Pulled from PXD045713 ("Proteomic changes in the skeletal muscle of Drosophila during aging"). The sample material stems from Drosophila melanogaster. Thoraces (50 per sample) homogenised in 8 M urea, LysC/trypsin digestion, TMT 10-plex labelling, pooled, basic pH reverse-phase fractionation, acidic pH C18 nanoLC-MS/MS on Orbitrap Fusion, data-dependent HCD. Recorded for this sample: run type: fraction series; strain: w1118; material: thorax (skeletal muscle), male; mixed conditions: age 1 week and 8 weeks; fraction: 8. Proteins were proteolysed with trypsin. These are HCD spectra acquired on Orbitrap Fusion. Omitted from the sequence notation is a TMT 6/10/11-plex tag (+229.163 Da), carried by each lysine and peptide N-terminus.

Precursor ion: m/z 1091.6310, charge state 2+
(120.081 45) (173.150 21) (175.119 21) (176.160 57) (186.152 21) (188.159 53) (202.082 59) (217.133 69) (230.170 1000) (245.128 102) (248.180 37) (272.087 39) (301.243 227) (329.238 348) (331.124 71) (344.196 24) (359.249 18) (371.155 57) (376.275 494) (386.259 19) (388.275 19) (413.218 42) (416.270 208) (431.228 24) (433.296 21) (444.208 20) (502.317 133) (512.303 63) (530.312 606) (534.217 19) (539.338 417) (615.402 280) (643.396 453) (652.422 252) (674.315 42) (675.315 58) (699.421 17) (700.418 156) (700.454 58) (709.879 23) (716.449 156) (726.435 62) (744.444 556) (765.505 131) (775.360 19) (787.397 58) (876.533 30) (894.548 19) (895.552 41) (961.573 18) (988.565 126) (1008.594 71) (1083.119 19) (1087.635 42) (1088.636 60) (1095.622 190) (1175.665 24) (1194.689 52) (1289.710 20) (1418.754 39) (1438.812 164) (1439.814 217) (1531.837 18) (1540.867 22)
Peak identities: {"whole tag": 230.170, "b_3": 530.312, "b_5": 744.444, "y_1": 376.275, "b_4": 643.396, "y_2": 539.338, "b_1": 329.238, "a_4": 615.402, "y_3": 652.422, "a_1": 301.243, "y_10 iso1": 1439.814, "b_2": 416.270, "y_7": 1095.622, "y_10": 1438.812, "a_5": 716.449, "a_3": 502.317, "y_4": 765.505, "b_7": 988.565, "int. PF": 245.128, "int. SNE": 331.124, "y_6": 1008.594, "int. PF-CO": 217.133, "b_3-H2O": 512.303, "b_5-H2O": 726.435, "int. SN": 202.082, "y_8": 1194.689, "F immonium": 120.081, "b_8": 1087.635, "int. PFVSNE": 674.315, "y_5-H2O": 876.533, "int. PFV": 344.196, "int. PFVS": 431.228, "int. SNEL": 444.208, "parent-NH3++": 1083.119, "a_2": 388.275, "y_5": 894.548, "y_1-NH3": 359.249}
Best match: VSNLTPFVSNELLYK
Confidence: 99%
Modifications: only the fixed ones
Formula: C96[13C]8H166N20[15N]2O28
Mass error: +1.1 ppm
Intensity explained: 87%
Backbone bonds with an ion: 13 of 14